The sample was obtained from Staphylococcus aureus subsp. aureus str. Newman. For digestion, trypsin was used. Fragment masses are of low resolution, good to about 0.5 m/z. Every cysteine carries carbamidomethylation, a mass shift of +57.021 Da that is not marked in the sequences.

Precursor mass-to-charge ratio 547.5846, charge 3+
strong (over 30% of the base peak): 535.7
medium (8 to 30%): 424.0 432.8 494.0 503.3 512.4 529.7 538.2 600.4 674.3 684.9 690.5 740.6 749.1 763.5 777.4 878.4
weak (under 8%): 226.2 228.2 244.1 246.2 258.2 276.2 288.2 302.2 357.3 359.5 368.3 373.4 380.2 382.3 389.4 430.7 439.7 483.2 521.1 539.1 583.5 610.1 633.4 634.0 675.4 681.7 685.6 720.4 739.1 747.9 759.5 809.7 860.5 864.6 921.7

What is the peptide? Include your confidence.
#1 DKINEYTGSNNEEK: almost certain

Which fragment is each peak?
y2 (276.2), y5 (633.4), y6 (720.4), y7 (777.4), y7²⁺ (389.4), y8 (878.4), y8²⁺ (439.7), b3 (357.3), b5 (600.4), b6²⁺ (382.3), b7 (864.6), b7²⁺ (432.8), b13²⁺ (747.9), y7-H2O²⁺ (380.2), y9-H2O²⁺ (512.4), y12-H2O²⁺ (690.5), b7-H2O²⁺ (424.0), b12-H2O²⁺ (674.3), b6 or y13²⁺ (763.5)

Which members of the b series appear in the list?
b3, b5, b6, b7 and b13.

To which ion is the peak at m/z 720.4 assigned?
The peak at m/z 720.4 is the ion y6, which here means the last 6 residues (SNNEEK), charge 1+.

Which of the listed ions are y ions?
y2, y5, y6, y7 and y8.